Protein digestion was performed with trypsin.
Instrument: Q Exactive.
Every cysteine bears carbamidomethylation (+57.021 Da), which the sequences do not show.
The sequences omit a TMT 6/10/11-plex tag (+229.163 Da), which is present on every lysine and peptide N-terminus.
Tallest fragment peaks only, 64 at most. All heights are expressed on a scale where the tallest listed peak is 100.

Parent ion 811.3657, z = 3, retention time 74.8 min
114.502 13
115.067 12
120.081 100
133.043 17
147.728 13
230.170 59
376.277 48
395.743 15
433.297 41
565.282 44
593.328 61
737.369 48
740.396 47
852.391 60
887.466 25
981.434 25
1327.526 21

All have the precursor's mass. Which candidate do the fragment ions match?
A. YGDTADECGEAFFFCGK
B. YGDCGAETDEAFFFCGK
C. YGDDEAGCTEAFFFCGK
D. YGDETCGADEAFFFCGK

Selected: A, YGDTADECGEAFFFCGK. Matching b and y ions: 10 for A, 7 for B, 7 for C and 7 for D.

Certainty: 0.99
Fragment matches:
y1 376.28
y2 433.30
y3 593.33
y4 740.40
y5 887.47
b3 565.28
b5 737.37
b6 852.39
b7 981.43
b10 1327.53
immonium F 120.08
immonium C(cam) 133.04
intact tag 230.17